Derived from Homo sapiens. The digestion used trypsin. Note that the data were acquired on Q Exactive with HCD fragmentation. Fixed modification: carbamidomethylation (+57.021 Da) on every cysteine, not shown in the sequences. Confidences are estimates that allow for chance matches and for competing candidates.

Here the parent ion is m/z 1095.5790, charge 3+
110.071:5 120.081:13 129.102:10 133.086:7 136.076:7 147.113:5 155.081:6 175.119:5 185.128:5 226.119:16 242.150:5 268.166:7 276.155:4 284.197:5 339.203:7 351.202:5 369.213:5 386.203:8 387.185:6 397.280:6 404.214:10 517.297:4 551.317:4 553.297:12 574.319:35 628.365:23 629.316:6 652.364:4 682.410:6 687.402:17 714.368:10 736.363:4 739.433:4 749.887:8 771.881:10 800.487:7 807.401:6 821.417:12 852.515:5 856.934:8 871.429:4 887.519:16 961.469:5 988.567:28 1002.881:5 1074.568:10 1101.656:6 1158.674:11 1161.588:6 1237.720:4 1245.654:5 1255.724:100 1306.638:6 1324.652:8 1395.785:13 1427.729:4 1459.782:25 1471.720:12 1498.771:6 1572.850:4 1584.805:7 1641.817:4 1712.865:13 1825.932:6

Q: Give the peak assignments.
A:
110.071,immonium H
120.081,immonium F
129.102,y1-H2O
136.076,immonium Y
147.113,y1
155.081,internal PG
185.128,internal AI
226.119,internal PQ
242.150,internal QL
268.166,internal PGL
276.155,y2
284.197,internal LIG
339.203,internal PQL
369.213,internal PGLT
386.203,y3-H2O
387.185,y3-NH3
397.280,internal LIGI
404.214,y3
517.297,y4
553.297,b5
574.319,y5
628.365,y12^2
652.364,b6
687.402,y6
736.363,b13^2
800.487,y7
821.417,b15^2
856.934,b16^2
887.519,y8
961.469,b9
988.567,y9
1101.656,y10
1158.674,y11
1161.588,b11
1237.720,y12-H2O
1255.724,y12
1306.638,b12-H2O
1324.652,b12
1395.785,y14-CH4SO
1459.782,y14
1471.720,b13
1584.805,b14
1641.817,b15
1712.865,b16
1825.932,b17

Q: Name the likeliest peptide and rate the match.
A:
#1 VDPQLVDGHLSYFLGAIGM[+15.9949]PGLTSLIGIQEK	0.99

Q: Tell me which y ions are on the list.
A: y1, y2, y3, y4, y5, y6, y7, y8, y9, y10, y11, y12 and y14.

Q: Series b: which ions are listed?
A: b5, b6, b9, b11, b12, b13, b14, b15, b16 and b17.